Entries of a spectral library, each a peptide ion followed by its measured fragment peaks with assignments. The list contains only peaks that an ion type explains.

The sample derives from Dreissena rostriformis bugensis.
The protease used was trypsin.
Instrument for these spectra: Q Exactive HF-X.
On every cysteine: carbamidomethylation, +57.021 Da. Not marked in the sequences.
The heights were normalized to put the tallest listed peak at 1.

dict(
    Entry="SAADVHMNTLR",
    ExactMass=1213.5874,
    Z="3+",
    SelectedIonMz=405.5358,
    ms2=[(104.053,0.045,"imm. M"),(110.071,0.665,"imm. H"),(112.087,0.044,"imm. R-NH3"),(115.086,0.074,"internal AA-CO"),(131.081,1.000,"a2"),(143.082,0.035,"internal AA"),(158.092,0.063,"y1-NH3"),(159.076,0.344,"b2"),(175.119,0.378,"y1"),(187.071,0.058,"internal AD"),(197.128,0.046,"internal TL-H2O"),(209.139,0.055,"internal VH-CO"),(215.138,0.041,"internal TL"),(237.136,0.164,"internal VH"),(258.108,0.098,"internal AAD"),(269.105,0.073,"internal HM"),(288.203,0.050,"y2"),(352.160,0.060,"internal DVH"),(371.239,0.037,"y3-H2O"),(377.193,0.035,"y6-H2O²⁺"),(386.200,0.654,"y6²⁺"),(389.249,0.058,"y3"),(423.197,0.094,"internal ADVH"),(435.732,0.150,"y7²⁺"),(486.268,0.040,"y4-NH3"),(493.242,0.073,"y8²⁺"),(503.294,0.303,"y4"),(528.764,0.132,"y9²⁺"),(564.283,0.049,"y10²⁺"),(617.306,0.044,"y5-NH3"),(634.332,0.838,"y5"),(771.391,0.383,"y6"),(870.457,0.037,"y7")]
)
P(correct): 0.99

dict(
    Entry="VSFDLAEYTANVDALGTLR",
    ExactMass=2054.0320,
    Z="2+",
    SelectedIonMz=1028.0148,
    ms2=[(120.081,0.580,"imm. F"),(136.075,0.345,"imm. Y"),(169.097,0.152,"b2-H2O"),(175.119,0.376,"y1"),(187.107,0.242,"b2"),(288.202,0.141,"y2"),(300.155,0.249,"internal DLA"),(350.134,0.651,"internal SFD"),(446.273,0.315,"y4"),(449.201,0.327,"b4"),(463.219,0.240,"internal SFDL"),(630.395,0.652,"y6"),(745.417,0.335,"y7"),(958.531,0.381,"y9"),(1130.623,1.000,"y11"),(1293.686,0.726,"y12"),(1422.725,0.620,"y13"),(1493.747,0.510,"y14")]
)
P(correct): 0.90

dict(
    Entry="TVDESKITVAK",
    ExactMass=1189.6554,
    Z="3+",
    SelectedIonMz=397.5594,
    ms2=[(102.055,0.418,"imm. E"),(129.102,0.966,"y1-H2O"),(130.086,0.236,"y1-NH3"),(147.113,0.291,"y1"),(173.129,1.000,"a2"),(183.113,0.058,"b2-H2O"),(201.124,0.218,"b2"),(218.150,0.194,"y2"),(373.743,0.058,"y7²⁺"),(418.267,0.140,"y4"),(429.259,0.057,"y8-H2O²⁺"),(487.269,0.125,"b9²⁺"),(495.777,0.147,"y9²⁺"),(531.353,0.135,"y5"),(746.478,0.112,"y7")]
)
P(correct): 0.99